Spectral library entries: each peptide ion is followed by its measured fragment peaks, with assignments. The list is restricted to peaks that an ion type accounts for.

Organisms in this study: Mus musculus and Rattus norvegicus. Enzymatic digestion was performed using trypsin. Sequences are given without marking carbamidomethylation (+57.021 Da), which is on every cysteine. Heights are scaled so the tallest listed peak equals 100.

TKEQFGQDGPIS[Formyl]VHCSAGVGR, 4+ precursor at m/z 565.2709
101.071	23	imm Q
102.055	7	imm E
110.072	44	imm H
120.081	100	imm F
127.087	20	int GP-CO
129.066	20	int AG
155.081	19	int GP
175.119	15	y1
183.149	46	int PI-CO
186.088	15	int GQ
205.097	10	int FG
211.145	7	int PI
212.140	7	b2-H2O
215.115	8	y2-NH3
230.150	17	b2
232.140	18	y2
240.098	15	int EQ-H2O
244.093	6	int QD
258.109	16	int EQ
270.108	10	int DGP
301.114	6	int GQD
326.170	11	int PIS[Formyl]
331.210	5	y3
333.156	10	int QFG
341.183	12	b3-H2O
359.193	9	b3
387.165	7	int EQF-H2O
388.231	18	y4
405.179	7	int EQF
422.197	47	y8 2+
423.211	21	y12 3+
459.267	20	y5
470.224	12	b4-NH3
471.734	9	y9 2+
487.252	11	b4
520.240	32	y10-H2O 2+
529.246	38	y10 2+
546.299	46	y6
585.787	29	y11 2+
617.296	6	b5-NH3
634.316	39	b5
654.320	7	y13-NH3 2+
662.823	35	y13 2+
663.329	35	y13 2+ 13C
673.338	6	b6-H2O
691.346	9	b6
706.330	95	y7
708.350	14	b13 2+
711.338	11	y14-H2O 2+
720.341	18	y14 2+
775.853	9	y15-NH3 2+
819.395	6	b7
843.388	85	y8
942.453	13	y9
1057.482	34	y10
1170.573	7	y11
P(correct): 90%